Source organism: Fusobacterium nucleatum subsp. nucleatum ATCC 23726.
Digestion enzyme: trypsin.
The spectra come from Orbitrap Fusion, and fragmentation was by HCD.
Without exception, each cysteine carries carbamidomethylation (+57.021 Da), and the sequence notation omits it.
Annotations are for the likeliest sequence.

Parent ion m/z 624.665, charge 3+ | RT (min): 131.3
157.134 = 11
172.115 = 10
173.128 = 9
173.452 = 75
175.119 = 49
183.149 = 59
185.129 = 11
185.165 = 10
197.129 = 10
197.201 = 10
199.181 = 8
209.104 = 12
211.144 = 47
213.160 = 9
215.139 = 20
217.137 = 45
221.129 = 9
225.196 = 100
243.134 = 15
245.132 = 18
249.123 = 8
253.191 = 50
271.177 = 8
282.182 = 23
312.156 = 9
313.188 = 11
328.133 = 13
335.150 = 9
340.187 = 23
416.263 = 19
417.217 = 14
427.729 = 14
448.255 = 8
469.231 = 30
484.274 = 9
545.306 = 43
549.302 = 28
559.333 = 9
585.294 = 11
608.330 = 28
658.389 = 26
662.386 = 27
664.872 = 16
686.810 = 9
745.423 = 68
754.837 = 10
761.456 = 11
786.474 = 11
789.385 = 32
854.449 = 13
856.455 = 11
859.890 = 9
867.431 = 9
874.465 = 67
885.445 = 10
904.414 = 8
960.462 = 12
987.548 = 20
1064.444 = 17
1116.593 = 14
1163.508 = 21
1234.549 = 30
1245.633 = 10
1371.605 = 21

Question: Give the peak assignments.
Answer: 175.119 y1 +R | 416.263 y3 +QL | 545.306 y4 +E | 658.389 y5 +L | 745.423 y6 +S | 874.465 y7 +E | 987.548 y8 +I | 1116.593 y9 +E | 1245.633 y10 +E | 245.132 b2 +ML | 417.217 b4 +AT | 885.445 b8 | 271.177 y2-NH3 | 856.455 y7-H2O | 867.431 b8-H2O | 217.137 a2 | 340.187 int. PLE | 469.231 int. PLEE | 484.274 int. LEQL

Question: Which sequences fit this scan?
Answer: MLATPLEEIESLEQLR
How sure: 0.99
Could also be: none close

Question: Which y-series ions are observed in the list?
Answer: y1, y3, y4, y5, y6, y7, y8, y9 and y10.

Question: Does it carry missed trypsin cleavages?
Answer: Zero missed sites.

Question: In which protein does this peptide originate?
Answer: 3-deoxy-manno-octulosonate cytidylyltransferase (kdsB, Q8RFA8), residues 190 to 205.